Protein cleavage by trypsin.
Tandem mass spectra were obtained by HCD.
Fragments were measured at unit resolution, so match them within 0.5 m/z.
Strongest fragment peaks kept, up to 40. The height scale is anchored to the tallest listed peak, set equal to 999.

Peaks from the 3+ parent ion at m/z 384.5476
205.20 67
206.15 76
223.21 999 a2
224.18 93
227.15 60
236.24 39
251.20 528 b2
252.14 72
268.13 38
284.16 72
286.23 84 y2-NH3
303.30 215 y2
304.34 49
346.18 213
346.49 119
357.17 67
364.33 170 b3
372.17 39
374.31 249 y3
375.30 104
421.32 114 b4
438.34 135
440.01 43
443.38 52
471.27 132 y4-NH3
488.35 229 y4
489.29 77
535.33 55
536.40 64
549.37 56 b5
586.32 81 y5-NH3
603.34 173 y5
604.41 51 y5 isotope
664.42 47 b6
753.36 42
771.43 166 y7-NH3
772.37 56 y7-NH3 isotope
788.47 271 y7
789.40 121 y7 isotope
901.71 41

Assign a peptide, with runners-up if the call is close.
HIIGQDNAKR (prob. 0.99)

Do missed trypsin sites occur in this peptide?
1, located after K9.